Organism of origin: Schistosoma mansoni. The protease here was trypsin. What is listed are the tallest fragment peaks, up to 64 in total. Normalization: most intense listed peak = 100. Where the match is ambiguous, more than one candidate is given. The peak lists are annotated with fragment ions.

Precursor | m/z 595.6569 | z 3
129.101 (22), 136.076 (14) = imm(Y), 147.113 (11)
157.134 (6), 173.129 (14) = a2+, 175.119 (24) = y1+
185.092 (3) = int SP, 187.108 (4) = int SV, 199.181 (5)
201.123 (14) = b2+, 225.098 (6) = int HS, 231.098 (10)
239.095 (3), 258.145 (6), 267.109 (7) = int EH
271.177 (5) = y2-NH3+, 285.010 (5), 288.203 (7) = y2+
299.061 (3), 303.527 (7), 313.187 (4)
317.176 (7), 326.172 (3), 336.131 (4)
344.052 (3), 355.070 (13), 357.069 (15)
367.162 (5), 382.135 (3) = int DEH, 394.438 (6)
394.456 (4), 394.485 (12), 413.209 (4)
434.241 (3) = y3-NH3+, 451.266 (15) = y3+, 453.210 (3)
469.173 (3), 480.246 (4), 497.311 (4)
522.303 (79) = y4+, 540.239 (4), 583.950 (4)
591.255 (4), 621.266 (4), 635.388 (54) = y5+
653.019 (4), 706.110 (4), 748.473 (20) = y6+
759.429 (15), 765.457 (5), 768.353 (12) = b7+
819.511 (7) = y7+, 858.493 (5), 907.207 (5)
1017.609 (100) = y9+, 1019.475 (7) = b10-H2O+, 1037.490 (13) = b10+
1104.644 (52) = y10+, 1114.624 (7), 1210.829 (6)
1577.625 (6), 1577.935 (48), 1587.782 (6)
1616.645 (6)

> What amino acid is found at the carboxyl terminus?
Arginine, symbol R.

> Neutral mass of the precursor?
The value is 1783.949 Da, the product of (m/z − 1.00728) and 3.

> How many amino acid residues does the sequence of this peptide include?
Peptide length = 16 residues.

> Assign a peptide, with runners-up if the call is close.
1. LSVDEHSPTALLAYLR [confident]

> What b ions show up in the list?
b2, b7 and b10.